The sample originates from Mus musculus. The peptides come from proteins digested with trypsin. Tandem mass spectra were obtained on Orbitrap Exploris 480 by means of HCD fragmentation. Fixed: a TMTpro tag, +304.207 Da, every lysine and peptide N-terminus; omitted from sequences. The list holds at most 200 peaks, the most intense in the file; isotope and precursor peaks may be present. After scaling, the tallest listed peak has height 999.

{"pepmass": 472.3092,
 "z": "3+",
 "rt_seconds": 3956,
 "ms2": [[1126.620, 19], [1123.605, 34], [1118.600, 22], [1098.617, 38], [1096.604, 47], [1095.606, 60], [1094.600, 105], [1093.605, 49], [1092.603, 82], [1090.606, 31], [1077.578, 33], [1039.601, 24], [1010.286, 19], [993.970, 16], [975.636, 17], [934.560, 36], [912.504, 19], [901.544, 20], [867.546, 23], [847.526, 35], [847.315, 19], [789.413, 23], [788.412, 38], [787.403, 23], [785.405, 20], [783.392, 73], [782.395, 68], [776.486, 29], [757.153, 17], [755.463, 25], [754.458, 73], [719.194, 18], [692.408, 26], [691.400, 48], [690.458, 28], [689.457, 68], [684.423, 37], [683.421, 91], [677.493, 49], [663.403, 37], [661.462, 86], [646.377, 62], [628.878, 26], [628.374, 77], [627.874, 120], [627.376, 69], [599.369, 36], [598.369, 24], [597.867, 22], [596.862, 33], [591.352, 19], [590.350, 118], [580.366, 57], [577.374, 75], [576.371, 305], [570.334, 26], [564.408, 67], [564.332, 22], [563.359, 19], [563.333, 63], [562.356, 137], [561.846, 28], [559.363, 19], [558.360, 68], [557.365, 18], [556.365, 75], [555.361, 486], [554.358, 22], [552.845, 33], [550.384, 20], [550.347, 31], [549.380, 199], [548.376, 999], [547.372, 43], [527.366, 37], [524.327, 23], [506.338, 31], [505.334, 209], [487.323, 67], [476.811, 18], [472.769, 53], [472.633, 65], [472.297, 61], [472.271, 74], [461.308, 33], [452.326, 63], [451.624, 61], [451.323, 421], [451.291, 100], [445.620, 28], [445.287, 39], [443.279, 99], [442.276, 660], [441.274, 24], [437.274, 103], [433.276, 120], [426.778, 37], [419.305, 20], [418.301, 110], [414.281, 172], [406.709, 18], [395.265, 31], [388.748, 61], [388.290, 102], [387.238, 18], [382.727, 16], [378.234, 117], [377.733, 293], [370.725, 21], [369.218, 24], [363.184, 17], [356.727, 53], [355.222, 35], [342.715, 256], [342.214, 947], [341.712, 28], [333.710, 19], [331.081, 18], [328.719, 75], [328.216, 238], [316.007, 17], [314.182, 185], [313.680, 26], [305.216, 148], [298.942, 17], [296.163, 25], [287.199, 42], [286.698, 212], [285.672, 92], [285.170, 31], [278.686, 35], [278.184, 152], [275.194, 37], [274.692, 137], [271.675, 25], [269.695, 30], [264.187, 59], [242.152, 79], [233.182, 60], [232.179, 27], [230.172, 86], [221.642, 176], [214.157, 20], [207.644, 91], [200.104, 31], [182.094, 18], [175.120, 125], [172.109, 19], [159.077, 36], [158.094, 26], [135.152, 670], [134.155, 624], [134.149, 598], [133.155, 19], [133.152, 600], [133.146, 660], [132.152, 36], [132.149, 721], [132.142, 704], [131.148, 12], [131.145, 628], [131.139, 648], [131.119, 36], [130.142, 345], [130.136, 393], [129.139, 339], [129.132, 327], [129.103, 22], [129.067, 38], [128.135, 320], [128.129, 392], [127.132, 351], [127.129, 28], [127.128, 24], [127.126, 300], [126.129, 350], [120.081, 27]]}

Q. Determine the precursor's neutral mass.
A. The expression (m/z − 1.00728) × 3 evaluates to 1413.906 Da.

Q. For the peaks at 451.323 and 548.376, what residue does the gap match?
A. Observed difference: 97.053. Matching residue: proline (P). Residue mass: 97.053.

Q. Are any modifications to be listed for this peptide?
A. No.

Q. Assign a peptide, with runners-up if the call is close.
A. HLQALPK (fairly confident, 85%)

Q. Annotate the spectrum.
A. reporter ion = 126.129, reporter ion = 127.126, reporter ion = 127.128, reporter ion = 127.129, reporter ion = 127.132, reporter ion = 128.129, reporter ion = 128.135, reporter ion = 129.132, reporter ion = 129.139, reporter ion = 130.136, reporter ion = 130.142, reporter ion = 131.139, reporter ion = 131.145, reporter ion = 131.148, reporter ion = 132.142, reporter ion = 132.149, reporter ion = 132.152, reporter ion = 133.146, reporter ion = 133.152, reporter ion = 133.155, reporter ion = 134.149, reporter ion = 134.155, reporter ion = 135.152, int QA-CO = 172.109, int QA = 200.104, int LQ-CO = 214.157, b1^2+ = 221.642, int LQ = 242.152, y2^2+ = 274.692, y2^2+ isotope = 275.194, b2^2+ = 278.184, b2^2+ isotope = 278.686, whole tag = 305.216, b3^2+ = 342.214, b3^2+ isotope = 342.715, b4-NH3^2+ = 369.218, b4^2+ = 377.733, b4^2+ isotope = 378.234, a1 = 414.281, b1 = 442.276, b1 isotope = 443.279, y1 = 451.323, y1 isotope = 452.326, y6^2+ = 487.323, a2 = 527.366, y2 = 548.376, y2 isotope = 549.380, y2 2nd isotope = 550.384, b2 = 555.361, b2 isotope = 556.365, b2 2nd isotope = 557.365, y3 = 661.462, b3 = 683.421, b3 isotope = 684.423, b4 = 754.458, b4 isotope = 755.463, b5 = 867.546

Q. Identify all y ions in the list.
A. y1, y2, y3 and y6.

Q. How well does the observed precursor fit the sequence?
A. m/z (calc) = 472.3057; error = +7.4 ppm.